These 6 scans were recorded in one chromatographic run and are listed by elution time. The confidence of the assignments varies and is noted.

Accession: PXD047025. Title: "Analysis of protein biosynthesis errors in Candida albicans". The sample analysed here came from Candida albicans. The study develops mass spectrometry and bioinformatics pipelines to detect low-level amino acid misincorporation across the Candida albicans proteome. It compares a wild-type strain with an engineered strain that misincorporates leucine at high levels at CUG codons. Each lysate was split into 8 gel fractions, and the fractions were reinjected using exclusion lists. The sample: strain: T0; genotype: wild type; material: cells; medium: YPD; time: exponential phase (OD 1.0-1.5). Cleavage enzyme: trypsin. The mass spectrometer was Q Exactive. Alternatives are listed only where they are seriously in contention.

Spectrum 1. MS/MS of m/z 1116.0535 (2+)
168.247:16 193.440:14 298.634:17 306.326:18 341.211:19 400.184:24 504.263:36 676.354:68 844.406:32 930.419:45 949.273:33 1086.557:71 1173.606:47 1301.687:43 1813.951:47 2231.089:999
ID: AAADAGKTEDKSPEAITADLEK 90%
Calculated mass: 2230.0965 Da | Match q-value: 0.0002 | Residues the ladder does not order: A1-A5, G6-D10, P13-I16, T17-A18, D19-K22
Fragment ions: 504.26 (y4) | 676.35 (y6 +TA) | 1086.56 (y10) | 1173.61 (y11 +S) | 1301.69 (y12 +K) | 400.18 (b5) | 930.42 (b10) | 1813.95 (y17-H2O)

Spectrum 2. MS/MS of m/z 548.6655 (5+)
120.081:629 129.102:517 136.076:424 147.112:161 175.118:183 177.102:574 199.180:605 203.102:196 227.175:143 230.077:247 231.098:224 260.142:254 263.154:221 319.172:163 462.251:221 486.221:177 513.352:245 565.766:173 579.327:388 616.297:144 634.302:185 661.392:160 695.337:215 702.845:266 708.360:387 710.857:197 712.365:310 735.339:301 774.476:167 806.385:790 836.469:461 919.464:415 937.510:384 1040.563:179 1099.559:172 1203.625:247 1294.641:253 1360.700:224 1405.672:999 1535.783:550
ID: TEAPIRLTYNSDFTDDTSSAHNRK 60% or another sequence or form 40%
Fragment ions: 147.11 (y1 +K) | 565.77 (y10++) | 616.30 (y11++ +T) | 231.10 (b2 +TE) | 129.10 (y1-H2O) | 203.10 (a2) | 120.08 (F immonium) | 136.08 (Y immonium)
Looks chimeric with: ILTDYGFEGHPLRK [z=3] - 227.18 (b2) | 513.35 (y4) | 836.47 (y7) | 1040.56 (y9) | 1203.63 (y10)

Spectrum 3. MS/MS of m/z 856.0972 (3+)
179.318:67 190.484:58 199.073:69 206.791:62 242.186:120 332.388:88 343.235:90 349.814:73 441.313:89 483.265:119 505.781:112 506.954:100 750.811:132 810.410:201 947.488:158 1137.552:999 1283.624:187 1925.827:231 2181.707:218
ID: LKTLDNFDPEKQPNETSAVYTR 60% or another sequence or form 40%
Fragment ions: 1137.55 (y10) | 810.41 (y14++) | 242.19 (b2 +LK) | 343.24 (b3 +T) | 947.49 (b8)

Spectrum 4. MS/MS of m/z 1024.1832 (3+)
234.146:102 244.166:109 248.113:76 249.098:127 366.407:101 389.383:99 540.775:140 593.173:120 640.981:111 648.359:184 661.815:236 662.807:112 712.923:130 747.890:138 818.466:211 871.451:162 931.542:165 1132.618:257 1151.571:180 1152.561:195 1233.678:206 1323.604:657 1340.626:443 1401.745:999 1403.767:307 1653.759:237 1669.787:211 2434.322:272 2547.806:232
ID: QHGSDRVAFVAGDITDPATSNIAVETAISK 90%
Calculated mass: 3069.5367 Da | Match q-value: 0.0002 | Residues the ladder does not order: Q1-D13, I14-D16, P17-A18, S20-N21, A23-V24, E25-I28, S29-K30
Fragment ions: 234.15 (y2 +SK) | 648.36 (y6) | 818.47 (y8 +AV) | 931.54 (y9 +I) | 1132.62 (y11 +SN) | 1233.68 (y12 +T) | 1401.75 (y14 +PA) | 1340.63 (b13) | 1669.79 (b16 +ITD) | 248.11 (b2-H2O) | 249.10 (b2-NH3) | 540.78 (b10-NH3++) | 1151.57 (b11-NH3) | 1323.60 (b13-NH3) | 661.82 (b13-H2O++)

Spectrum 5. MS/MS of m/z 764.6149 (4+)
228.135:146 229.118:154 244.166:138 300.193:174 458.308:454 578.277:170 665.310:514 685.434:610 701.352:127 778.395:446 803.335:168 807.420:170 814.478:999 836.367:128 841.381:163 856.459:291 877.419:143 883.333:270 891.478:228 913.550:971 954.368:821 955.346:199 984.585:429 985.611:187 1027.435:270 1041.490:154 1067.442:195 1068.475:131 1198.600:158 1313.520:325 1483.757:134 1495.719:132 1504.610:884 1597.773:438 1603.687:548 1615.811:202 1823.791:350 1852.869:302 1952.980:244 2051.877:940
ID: NSMETHRFEENEVYGLDILISTSADGK 90%
Calculated mass: 3054.4240 Da | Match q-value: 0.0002 | Residues the ladder does not order: N1-E12, Y14-D17, T22-K27
Fragment ions: 578.28 (y6) | 665.31 (y7 +S) | 778.40 (y8 +I) | 891.48 (y9 +L) | 1504.61 (b12) | 1603.69 (b13 +V) | 2051.88 (b17)

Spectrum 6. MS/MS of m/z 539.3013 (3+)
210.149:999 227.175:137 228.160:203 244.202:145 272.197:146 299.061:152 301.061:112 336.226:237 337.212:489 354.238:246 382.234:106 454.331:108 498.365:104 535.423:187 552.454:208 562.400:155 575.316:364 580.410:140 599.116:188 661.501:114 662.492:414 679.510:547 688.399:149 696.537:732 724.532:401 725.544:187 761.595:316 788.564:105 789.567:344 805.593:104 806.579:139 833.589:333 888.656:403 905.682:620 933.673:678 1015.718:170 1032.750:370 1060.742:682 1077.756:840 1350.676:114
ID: LDTIDISAVIAESIR 60% or another sequence or form 40%
Fragment ions: 575.32 (y5) | 688.40 (y6 +I)